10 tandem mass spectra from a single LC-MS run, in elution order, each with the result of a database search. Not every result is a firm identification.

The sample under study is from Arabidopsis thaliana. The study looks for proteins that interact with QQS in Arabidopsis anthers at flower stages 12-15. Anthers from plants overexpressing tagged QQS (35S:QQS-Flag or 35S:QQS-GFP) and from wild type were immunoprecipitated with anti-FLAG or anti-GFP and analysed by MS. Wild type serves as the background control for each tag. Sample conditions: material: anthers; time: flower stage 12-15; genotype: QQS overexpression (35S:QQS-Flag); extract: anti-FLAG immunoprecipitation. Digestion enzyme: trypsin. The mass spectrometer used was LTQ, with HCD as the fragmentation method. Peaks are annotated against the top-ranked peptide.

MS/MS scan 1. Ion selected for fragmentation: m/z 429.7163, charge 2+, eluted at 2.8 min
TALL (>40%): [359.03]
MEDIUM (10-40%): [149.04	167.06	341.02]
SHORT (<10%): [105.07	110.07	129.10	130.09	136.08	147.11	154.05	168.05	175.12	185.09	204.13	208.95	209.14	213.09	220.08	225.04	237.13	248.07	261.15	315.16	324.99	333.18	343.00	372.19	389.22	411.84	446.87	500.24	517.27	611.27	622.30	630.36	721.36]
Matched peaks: 175.12 (y1 +R), 622.30 (y5), 721.36 (y6 +V), 237.13 (b2 +HV), 209.14 (a2), 110.07 (immonium H)
Leading candidate: HVQTSMR (prob. 85%); alternatively none of these (prob. 15%)
Chemical formula: C34H59N13O11S
Explained intensity: 14%

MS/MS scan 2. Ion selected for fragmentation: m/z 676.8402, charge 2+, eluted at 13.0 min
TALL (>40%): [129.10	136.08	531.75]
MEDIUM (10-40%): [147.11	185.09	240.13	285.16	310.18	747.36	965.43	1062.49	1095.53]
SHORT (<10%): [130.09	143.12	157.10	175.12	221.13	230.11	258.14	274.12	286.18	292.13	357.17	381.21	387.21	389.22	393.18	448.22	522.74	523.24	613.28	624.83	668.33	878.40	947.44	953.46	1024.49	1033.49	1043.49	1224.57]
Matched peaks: 147.11 (y1 +K), 310.18 (y2 +Y), 381.21 (y3 +A), 953.46 (y8), 1024.49 (y9 +A), 1095.53 (y10 +A), 1224.57 (y11 +E), 258.14 (b2 +KE), 1043.49 (b10), 129.10 (y1-H2O), 130.09 (y1-NH3), 240.13 (b2-H2O), 668.33 (precursor-NH3++), 136.08 (immonium Y)
Leading candidate: KEAADQSLEAYK (prob. 99%)
Chemical formula: C58H93N15O22
Explained intensity: 50%

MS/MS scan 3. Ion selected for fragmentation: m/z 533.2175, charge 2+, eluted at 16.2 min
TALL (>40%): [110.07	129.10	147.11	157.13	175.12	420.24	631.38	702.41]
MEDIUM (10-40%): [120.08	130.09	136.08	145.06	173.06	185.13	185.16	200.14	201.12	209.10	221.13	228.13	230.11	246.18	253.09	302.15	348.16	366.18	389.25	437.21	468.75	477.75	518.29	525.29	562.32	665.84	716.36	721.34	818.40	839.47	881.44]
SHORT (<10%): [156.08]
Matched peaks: 147.11 (y1 +K), 246.18 (y2 +V), 721.34 (y5 +C[+57.0215]EW), 173.06 (b2 +DG), 129.10 (y1-H2O), 130.09 (y1-NH3), 145.06 (a2)
Leading candidate: DGGDC[+57.0215]EWVK (prob. 90%)
Chemical formula: C44H64N12O17S
Explained intensity: 19%

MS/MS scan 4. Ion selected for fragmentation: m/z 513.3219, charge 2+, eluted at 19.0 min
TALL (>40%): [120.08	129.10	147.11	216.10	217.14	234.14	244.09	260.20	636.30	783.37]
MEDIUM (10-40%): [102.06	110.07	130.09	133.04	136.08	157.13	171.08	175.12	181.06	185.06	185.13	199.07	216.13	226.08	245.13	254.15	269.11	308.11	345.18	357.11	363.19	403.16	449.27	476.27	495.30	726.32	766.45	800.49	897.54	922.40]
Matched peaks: 147.11 (y1 +K), 260.20 (y2 +L), 800.49 (y8), 897.54 (y9 +P), 449.27 (y9++), 766.45 (b8), 129.10 (y1-H2O), 130.09 (y1-NH3)
Leading candidate: KPGVLVGDLK (prob. 90%)
Chemical formula: C47H84N12O13
Explained intensity: 23%

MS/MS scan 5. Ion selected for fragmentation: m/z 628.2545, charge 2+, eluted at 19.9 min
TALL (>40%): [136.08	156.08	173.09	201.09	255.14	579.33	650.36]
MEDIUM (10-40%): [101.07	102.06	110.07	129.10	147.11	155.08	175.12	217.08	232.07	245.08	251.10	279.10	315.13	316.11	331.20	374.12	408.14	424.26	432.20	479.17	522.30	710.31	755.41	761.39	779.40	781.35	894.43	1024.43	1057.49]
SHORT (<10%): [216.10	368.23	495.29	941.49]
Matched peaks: 175.12 (y1 +R), 432.20 (y3 +PC[+57.0215]), 710.31 (y5 +MF), 781.35 (y6 +A), 1024.43 (y8 +NE), 232.07 (b2 +AC[+57.0215]), 102.06 (immonium E)
Leading candidate: AC[+57.0215]NEAMFPC[+57.0215]R (prob. 90%)
Chemical formula: C50H78N16O16S3
Explained intensity: 10%

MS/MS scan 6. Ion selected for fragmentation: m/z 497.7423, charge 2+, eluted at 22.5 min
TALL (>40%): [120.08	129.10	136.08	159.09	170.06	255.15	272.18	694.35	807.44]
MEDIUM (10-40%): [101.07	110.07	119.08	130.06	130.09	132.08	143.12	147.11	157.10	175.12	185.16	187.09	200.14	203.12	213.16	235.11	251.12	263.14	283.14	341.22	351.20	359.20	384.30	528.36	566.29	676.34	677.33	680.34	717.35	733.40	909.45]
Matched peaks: 175.12 (y1 +R), 733.40 (y6), 159.09 (immonium W)
Leading candidate: TC[+57.0215]TWTIGR (prob. 60%); alternatively M[+15.9949]NGKMVGNK (prob. 5%); alternatively none of these (prob. 35%)
The evidence is split between these peptides.

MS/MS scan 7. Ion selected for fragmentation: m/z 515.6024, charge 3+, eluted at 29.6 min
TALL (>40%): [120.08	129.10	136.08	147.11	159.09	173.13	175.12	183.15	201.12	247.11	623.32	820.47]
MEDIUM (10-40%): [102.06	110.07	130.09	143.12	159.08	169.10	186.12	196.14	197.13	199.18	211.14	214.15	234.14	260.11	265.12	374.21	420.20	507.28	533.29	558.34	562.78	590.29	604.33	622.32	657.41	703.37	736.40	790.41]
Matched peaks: 175.12 (y1 +R), 374.21 (y3 +QA), 590.29 (y5 +ES), 703.37 (y6 +I), 201.12 (b2 +SL), 173.13 (a2), 102.06 (immonium E)
Leading candidate: SLLDTNPTIESQAR (prob. 90%)
Chemical formula: C64H109N19O25
Explained intensity: 21%

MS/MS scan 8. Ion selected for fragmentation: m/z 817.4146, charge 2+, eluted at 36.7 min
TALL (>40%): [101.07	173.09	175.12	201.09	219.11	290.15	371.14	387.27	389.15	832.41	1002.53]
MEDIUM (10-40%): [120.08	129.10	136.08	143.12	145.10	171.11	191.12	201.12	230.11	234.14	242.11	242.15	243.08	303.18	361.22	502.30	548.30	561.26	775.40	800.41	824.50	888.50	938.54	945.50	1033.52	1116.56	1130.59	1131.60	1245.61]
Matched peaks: 175.12 (y1 +R), 303.18 (y2 +Q), 561.26 (y4 +EE), 832.41 (y7 +GTI), 945.50 (y8 +I), 1002.53 (y9 +G), 1116.56 (y10 +N), 1245.61 (y11 +E), 219.11 (b2 +AF), 290.15 (b3 +A), 191.12 (a2), 143.12 (internal AV-CO), 171.11 (internal AV), 101.07 (immonium Q), 120.08 (immonium F)
Leading candidate: AFAVENGIGTIEEQR (prob. 99%)
Chemical formula: C70H112N20O25
Explained intensity: 50%

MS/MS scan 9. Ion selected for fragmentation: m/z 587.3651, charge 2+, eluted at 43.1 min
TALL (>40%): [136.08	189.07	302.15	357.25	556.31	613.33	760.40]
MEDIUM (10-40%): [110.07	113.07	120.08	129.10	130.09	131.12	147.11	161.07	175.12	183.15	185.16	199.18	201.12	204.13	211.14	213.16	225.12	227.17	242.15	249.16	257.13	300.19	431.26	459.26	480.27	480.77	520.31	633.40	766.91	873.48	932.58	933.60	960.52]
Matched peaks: 147.11 (y1 +K), 357.25 (y3 +PI), 520.31 (y4 +Y), 633.40 (y5 +I), 932.58 (y8 +SLV), 242.15 (b2 +IQ), 129.10 (y1-H2O), 130.09 (y1-NH3), 225.12 (b2-NH3), 300.19 (internal SLV), 136.08 (immonium Y)
Leading candidate: IQSLVIYPIK (prob. 99%)
Chemical formula: C57H96N12O14
Explained intensity: 24%

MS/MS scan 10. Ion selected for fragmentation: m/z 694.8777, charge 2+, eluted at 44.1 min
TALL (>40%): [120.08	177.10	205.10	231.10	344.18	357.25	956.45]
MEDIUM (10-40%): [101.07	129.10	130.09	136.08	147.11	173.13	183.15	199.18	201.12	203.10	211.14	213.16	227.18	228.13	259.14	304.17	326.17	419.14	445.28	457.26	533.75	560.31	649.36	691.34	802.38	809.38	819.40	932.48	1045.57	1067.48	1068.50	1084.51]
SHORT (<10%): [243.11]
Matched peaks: 147.11 (y1 +K), 445.28 (y4 +GLQ), 560.31 (y5 +D), 691.34 (y6 +M), 819.40 (y7 +Q), 932.48 (y8 +I), 1045.57 (y9 +L), 231.10 (b2 +TE), 344.18 (b3 +L), 457.26 (b4 +L), 129.10 (y1-H2O), 130.09 (y1-NH3), 802.38 (y7-NH3), 326.17 (b3-H2O), 203.10 (a2), 199.18 (internal LL-CO), 227.18 (internal LL), 101.07 (immonium Q)
Leading candidate: TELLIQMDGLQK (prob. 99%)
Chemical formula: C60H105N15O20S
Explained intensity: 47%